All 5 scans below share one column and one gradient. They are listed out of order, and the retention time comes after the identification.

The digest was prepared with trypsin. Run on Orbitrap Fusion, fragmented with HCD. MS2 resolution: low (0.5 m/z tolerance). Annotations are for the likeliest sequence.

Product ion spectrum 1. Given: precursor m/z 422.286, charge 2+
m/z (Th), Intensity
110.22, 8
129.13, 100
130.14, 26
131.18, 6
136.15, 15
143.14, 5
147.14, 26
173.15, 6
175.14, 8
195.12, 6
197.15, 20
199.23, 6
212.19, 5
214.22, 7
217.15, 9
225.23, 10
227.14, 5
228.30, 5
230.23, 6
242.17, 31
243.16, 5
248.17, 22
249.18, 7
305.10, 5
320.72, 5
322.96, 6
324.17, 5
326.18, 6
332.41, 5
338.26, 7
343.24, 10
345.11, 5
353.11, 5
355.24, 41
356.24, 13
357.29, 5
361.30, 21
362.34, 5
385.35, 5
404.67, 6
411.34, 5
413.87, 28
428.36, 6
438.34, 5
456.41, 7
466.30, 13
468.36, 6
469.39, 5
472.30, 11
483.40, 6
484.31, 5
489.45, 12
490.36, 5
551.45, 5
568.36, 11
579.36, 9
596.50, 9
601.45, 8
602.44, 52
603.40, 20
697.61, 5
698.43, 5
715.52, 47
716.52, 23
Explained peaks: y1 at 147.14; y2 at 248.17; y3 at 361.30; y4 at 489.45; y5 at 602.44; y6 at 715.52; b2 at 242.17; b3 at 355.24; b4 at 483.40; b5 at 596.50; y1-H2O at 129.13; y2-H2O at 230.23; y3-H2O at 343.24; y4-NH3 at 472.30; b2-NH3 at 225.23; b3-NH3 at 338.26; b4-NH3 at 466.30; b5-NH3 at 579.36; a2 at 214.22; b3 iso1 at 356.24; y3 iso1 at 362.34; y5 iso1 at 603.40; y6 iso1 at 716.52
Rank 1: KLLQITK
Estimated confidence: high
RT: 28.6 min

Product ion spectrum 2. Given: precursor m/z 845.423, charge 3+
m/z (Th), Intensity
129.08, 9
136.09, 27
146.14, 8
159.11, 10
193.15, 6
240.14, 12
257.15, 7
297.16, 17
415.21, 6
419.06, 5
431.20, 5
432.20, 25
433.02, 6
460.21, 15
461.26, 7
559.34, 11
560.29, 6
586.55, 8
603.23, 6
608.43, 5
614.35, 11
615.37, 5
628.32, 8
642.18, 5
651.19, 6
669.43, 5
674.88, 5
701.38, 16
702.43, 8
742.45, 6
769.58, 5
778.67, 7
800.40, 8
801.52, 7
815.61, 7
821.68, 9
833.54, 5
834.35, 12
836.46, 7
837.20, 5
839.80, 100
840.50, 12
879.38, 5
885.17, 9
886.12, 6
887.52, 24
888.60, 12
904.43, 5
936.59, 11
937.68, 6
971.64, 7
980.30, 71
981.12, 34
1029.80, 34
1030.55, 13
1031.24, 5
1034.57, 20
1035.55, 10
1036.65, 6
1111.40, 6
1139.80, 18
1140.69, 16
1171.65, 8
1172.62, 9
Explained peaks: y5 at 614.35; y6 at 701.38; y7 at 800.40; y8 at 887.52; y9 at 1034.57; y10 at 1171.65; y10^2 at 586.55; y14^2 at 821.68; y16^2 at 936.59; y17^2 at 980.30; y18^2 at 1029.80; y19^2 at 1111.40; y20^2 at 1139.80; b2 at 257.15; b2^2 at 129.08; b2-NH3 at 240.14; b3-NH3 at 297.16; b4-NH3 at 460.21; b5-NH3 at 559.34; precursor-H2O^3 at 839.80; imm Y at 136.09; y5 iso1 at 615.37; y6 iso1 at 702.43; y8 iso1 at 888.60; y9 iso1 at 1035.55
Rank 1: QQGYVSTEELVEHFSVSPQTIR
Estimated confidence: high
RT: 91.9 min

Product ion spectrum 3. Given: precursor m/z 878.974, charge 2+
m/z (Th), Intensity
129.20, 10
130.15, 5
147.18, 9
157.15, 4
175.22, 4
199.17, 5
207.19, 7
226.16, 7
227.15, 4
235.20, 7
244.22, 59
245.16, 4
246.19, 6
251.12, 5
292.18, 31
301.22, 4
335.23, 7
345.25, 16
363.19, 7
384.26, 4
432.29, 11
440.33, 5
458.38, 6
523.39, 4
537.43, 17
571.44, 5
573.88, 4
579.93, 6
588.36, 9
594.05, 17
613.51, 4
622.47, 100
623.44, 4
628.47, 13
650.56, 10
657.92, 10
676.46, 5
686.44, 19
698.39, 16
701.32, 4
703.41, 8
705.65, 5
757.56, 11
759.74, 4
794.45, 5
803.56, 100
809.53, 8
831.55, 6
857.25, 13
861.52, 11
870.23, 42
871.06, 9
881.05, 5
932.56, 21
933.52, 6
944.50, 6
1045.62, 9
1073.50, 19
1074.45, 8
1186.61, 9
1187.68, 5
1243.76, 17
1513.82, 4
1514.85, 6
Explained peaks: y1 at 147.18; y2 at 244.22; y3 at 345.25; y4 at 458.38; y5 at 571.44; b3 at 384.26; b5 at 701.32; b8 at 944.50; b9 at 1073.50; b9^2 at 537.43; b10 at 1186.61; b10^2 at 594.05; b11^2 at 650.56; b13 at 1513.82; b13^2 at 757.56; y2-H2O at 226.16; y4-H2O at 440.33; a1 or y1-H2O at 129.20; precursor-H2O^2 at 870.23; b9 iso1 at 1074.45
Rank 1: RQVWMGGEELILTPK
Estimated confidence: high
RT: 79.7 min

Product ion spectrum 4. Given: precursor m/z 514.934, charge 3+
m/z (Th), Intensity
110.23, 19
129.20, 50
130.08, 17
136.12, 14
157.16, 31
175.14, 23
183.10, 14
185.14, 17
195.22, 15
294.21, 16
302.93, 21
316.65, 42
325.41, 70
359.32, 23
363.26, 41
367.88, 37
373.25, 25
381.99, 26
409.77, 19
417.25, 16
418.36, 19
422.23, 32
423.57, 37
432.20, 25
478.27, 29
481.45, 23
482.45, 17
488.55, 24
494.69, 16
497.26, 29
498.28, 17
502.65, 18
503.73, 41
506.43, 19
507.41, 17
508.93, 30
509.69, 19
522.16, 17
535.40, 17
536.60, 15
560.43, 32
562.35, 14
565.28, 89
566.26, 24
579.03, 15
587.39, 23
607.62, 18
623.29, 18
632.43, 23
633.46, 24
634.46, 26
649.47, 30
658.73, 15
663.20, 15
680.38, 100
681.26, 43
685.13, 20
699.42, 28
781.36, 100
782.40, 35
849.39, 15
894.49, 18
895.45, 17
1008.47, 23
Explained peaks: y1 at 175.14; y3 at 363.26; y4 at 478.27; y5 at 565.28; y6 at 680.38; y7 at 781.36; y8 at 894.49; y9 at 1008.47; b4 at 422.23; b5 at 535.40; b6 at 649.47; b6^2 at 325.41; b7^2 at 381.99; b8^2 at 432.20; b13^2 at 685.13; y1-H2O at 157.16; b6-NH3 or b12-H2O^2 at 632.43; precursor-H2O^3 at 508.93; imm H at 110.23; y5 iso1 at 566.26; y6 iso1 at 681.26; y7 iso1 at 782.40
Rank 1: KVGHLNLTDSDTSR
Estimated confidence: high
RT: 25.7 min

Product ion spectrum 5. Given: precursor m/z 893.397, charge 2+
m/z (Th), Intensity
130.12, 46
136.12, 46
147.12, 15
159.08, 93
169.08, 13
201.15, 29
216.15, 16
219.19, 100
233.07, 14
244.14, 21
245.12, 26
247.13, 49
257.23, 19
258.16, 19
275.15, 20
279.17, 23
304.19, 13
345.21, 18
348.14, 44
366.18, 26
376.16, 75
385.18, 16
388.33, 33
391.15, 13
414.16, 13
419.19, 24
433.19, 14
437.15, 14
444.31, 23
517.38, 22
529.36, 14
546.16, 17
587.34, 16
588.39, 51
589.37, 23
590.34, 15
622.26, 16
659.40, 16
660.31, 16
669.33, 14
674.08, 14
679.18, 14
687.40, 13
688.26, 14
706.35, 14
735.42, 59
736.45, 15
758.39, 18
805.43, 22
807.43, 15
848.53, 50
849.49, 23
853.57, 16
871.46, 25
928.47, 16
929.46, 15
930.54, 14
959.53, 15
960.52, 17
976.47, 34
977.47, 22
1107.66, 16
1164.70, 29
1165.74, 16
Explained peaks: y1 at 147.12; y2 at 275.15; y3 at 388.33; y4 at 517.38; y5 at 588.39; y6 at 735.42; y7 at 848.53; y8 at 976.47; y9 at 1107.66; y10 at 1164.70; b2 at 247.13; b3 at 376.16; b5 at 622.26; b6 at 679.18; y1-NH3 at 130.12; y2-H2O at 257.23; y8-NH3 at 959.53; a2 at 219.19; a3 at 348.14; y5 iso1 at 589.37; y6 iso1 at 736.45; y7 iso1 at 849.49; y8 iso1 at 977.47; y10 iso1 at 1165.74
Rank 1: MDEMDGMQLFAEIQK
Estimated confidence: high
RT: 109.1 min